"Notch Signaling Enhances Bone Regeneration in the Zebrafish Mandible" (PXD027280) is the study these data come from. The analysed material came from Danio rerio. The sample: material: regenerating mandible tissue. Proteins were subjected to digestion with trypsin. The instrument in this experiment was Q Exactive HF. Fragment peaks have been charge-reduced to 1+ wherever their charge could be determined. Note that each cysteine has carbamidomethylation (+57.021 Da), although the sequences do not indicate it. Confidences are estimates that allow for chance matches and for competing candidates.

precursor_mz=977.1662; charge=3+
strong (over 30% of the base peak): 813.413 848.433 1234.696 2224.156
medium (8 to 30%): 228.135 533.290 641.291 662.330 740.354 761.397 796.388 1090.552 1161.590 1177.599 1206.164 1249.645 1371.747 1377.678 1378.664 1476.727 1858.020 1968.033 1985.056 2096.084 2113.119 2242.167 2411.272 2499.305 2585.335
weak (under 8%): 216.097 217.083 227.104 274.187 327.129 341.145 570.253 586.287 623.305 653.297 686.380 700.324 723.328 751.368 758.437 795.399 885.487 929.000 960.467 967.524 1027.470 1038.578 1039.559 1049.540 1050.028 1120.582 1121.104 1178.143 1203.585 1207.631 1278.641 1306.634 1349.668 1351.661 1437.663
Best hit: GASESSGLQQQSGDLLHPVALFNFTAVR (prob. 99%)
Molecular formula: C128H201N37O42; Bond coverage: 14 of 27; Stretches of unproven order: G1-S3, G7-L8, G13-L16, P18-V19, L21-A26, V27-R28
Peak assignments: b3 at 216.097 | int(SE) at 217.083 | y2 at 274.187 | b4-H2O at 327.129 | y12++ at 686.380 | y16++ at 885.487 | y17++ at 929.000 | y8 at 967.524 | y9 at 1038.578 | y20++ at 1121.104 | y11 at 1234.696 | y23++ at 1249.645 | y12 at 1371.747 | y18-NH3 at 1968.033 | y18 at 1985.056 | y19-NH3 at 2096.084 | y19 at 2113.119 | y20-NH3 at 2224.156 | y22 at 2411.272 | y24 at 2585.335